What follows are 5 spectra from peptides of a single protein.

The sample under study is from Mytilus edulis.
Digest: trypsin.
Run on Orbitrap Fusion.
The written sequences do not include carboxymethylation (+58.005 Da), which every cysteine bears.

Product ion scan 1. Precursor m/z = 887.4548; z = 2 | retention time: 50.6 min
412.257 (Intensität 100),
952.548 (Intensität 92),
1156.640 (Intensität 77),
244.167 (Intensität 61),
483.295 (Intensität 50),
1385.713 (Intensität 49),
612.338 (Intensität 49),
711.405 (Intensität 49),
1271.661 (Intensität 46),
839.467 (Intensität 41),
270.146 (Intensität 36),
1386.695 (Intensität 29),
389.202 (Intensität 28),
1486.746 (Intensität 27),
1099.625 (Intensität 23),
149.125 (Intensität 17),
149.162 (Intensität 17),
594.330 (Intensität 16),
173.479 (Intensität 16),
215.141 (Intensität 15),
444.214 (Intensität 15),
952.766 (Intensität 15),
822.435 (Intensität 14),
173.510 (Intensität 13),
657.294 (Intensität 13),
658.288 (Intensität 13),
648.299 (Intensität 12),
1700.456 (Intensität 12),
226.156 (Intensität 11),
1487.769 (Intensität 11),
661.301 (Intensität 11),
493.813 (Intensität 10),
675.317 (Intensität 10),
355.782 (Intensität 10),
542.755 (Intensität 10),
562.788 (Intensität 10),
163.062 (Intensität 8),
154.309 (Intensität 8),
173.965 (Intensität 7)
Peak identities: {"244.167": "y2", "412.257": "y4", "483.295": "y5", "612.338": "y6", "711.405": "y7", "839.467": "y8", "952.548": "y9", "1099.625": "y10", "1156.640": "y11", "1271.661": "y12", "1385.713": "y13", "1486.746": "y14", "389.202": "b4", "226.156": "y2-H2O", "594.330": "y6-H2O", "822.435": "y8-NH3", "270.146": "b3-H2O", "657.294": "b7-H2O", "215.141": "internal LT"}
First choice: SSLTNDGFLQVEAPAPK
Confidence in the match: firm

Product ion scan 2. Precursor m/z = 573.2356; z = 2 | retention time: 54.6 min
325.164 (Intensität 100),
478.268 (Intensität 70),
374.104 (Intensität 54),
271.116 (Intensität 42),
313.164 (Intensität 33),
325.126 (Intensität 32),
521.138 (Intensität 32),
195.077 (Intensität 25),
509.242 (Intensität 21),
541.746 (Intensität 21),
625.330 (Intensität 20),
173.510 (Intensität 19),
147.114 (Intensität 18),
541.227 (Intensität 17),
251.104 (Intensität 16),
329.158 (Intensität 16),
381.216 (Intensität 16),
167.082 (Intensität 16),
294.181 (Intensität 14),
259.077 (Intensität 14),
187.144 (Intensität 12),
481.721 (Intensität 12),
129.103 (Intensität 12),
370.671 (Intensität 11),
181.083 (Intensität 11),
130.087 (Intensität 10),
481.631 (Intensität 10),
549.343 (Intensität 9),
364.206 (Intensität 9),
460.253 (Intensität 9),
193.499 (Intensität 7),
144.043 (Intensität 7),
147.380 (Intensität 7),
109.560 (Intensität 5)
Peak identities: {"147.114": "y1", "294.181": "y2", "381.216": "y3", "478.268": "y4", "625.330": "y5", "259.077": "b2", "374.104": "b3", "521.138": "b4", "129.103": "y1-H2O", "130.087": "y1-NH3", "460.253": "y4-H2O", "195.077": "b2-CH4SO"}
First choice: (pyro)-QM(ox)DM(ox)FPSFK
Confidence in the match: firm

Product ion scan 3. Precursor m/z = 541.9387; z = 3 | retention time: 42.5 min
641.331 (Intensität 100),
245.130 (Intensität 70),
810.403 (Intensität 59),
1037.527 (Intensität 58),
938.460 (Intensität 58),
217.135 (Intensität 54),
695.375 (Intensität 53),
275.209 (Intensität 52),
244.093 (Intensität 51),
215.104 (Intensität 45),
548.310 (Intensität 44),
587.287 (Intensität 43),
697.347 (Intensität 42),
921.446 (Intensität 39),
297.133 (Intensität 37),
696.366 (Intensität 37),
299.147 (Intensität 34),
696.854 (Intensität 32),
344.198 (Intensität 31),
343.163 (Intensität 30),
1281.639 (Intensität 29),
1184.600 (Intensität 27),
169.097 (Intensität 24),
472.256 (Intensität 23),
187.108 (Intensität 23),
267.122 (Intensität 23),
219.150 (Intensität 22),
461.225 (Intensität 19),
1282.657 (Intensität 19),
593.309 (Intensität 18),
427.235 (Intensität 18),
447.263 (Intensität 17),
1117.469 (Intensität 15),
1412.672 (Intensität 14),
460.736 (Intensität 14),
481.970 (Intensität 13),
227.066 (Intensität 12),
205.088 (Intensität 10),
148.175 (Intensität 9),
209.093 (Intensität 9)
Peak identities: {"275.209": "y2", "447.263": "y4", "548.310": "y5", "695.375": "y6", "810.403": "y7", "938.460": "y8", "1037.527": "y9", "1184.600": "y10", "1281.639": "y11", "641.331": "y11²⁺", "215.104": "b2", "343.163": "b3", "587.287": "b5", "921.446": "y8-NH3", "460.736": "y8-H2O²⁺", "461.225": "y8-NH3²⁺", "696.854": "y12-NH3²⁺", "187.108": "a2", "217.135": "internal PF-CO", "244.093": "internal DQ", "245.130": "internal PF", "344.198": "internal PFV", "472.256": "internal QPFV"}
First choice: VDQPFVQDFTGDKK
Confidence in the match: firm

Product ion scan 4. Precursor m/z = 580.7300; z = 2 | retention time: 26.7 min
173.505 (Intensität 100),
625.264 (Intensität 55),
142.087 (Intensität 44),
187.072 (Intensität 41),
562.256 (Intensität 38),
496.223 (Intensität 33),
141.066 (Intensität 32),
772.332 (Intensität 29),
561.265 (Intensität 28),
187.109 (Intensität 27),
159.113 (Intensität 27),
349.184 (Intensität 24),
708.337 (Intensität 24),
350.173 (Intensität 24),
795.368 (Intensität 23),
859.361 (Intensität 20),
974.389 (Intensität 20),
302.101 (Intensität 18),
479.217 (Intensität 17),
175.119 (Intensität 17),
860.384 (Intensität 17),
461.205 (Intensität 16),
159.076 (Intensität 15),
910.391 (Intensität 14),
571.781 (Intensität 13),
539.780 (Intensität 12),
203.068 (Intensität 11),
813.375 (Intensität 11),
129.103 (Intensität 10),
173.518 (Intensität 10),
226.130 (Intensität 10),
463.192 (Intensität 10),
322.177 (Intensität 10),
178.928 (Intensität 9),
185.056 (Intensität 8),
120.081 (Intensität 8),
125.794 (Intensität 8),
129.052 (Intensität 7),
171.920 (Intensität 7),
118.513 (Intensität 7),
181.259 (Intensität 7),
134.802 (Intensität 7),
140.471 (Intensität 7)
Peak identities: {"175.119": "y1", "349.184": "y3", "496.223": "y4", "625.264": "y5", "772.332": "y6", "859.361": "y7", "974.389": "y8", "187.072": "b2", "302.101": "b3", "561.265": "y5-CH4SO", "708.337": "y6-CH4SO", "795.368": "y7-CH4SO", "910.391": "y8-CH4SO", "159.076": "a2", "120.081": "imm(F)"}
First choice: ADDSFEM(ox)SSR
Confidence in the match: firm

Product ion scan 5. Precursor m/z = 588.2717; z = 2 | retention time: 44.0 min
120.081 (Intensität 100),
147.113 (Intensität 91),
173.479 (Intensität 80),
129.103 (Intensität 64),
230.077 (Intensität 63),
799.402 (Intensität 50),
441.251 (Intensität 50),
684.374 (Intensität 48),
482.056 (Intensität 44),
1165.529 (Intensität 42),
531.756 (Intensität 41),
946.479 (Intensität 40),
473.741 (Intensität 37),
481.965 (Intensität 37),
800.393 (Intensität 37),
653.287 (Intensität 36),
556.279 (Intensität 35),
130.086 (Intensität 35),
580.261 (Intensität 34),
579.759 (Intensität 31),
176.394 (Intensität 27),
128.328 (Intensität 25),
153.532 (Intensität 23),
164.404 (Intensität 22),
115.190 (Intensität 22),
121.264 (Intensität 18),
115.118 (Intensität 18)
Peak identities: {"147.113": "y1", "441.251": "y3", "556.279": "y4", "684.374": "y5", "799.402": "y6", "946.479": "y7", "473.741": "y7²⁺", "230.077": "b2", "129.103": "y1-H2O", "130.086": "y1-NH3", "579.759": "precursor-NH3²⁺", "120.081": "imm(F)", "580.261": "precursor-NH3²⁺+i"}
First choice: NDFDKDFFK
Confidence in the match: firm

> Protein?
SHSP domain-containing protein (MEDL_53683, A0A8S3UD50).

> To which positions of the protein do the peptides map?
ADDSFEMSSR (4-13), QMDMFPSFK (28-36), NDFDKDFFK (37-45), VDQPFVQDFTGDKK (75-88), SSLTNDGFLQVEAPAPK (148-164).

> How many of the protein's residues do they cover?
The peptides cover 59 of the 181 residues, i.e. 33%.